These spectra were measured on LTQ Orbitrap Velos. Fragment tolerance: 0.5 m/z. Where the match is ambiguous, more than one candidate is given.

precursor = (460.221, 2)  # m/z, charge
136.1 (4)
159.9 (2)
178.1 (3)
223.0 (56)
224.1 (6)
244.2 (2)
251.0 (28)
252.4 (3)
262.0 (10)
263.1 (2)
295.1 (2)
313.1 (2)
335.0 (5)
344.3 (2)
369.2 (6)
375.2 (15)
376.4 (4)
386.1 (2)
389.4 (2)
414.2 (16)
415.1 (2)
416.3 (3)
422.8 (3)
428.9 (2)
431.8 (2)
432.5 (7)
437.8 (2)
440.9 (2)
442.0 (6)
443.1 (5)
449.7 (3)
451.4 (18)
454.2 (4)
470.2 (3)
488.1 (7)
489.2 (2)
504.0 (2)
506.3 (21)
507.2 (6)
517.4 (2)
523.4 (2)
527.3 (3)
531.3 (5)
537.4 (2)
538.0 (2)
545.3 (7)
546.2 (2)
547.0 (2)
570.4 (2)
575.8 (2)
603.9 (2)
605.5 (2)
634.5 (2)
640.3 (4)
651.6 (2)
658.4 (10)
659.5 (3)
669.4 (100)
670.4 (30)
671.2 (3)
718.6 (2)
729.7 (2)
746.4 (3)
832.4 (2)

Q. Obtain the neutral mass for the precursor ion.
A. M = (m/z − 1.00728) × 2 = 918.427 Da.

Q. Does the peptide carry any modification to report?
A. Yep: phosphorylation on T3.

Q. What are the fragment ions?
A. 262.0 [y(2) +SR]; 375.2 [y(3) +I]; 669.4 [y(5) +T[Phospho]L]; 251.0 [b(2) +SY]; 545.3 [b(4) +T[Phospho]L]; 658.4 [b(5) +I]; 470.2 [y(4)-H2O]; 414.2 [b(3)-H2O]; 640.3 [b(5)-H2O]; 223.0 [a(2)]; 451.4 [p-H2O 2+]; 136.1 [imm Y]; 415.1 [b(3)-H2O iso1]; 546.2 [b(4) iso1]; 659.5 [b(5) iso1]; 670.4 [y(5) iso1]

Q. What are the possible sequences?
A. {"SYT[Phospho]LISR": 0.85, "SY[Phospho]TLISR": 0.10}
The peaks do not settle the modification site.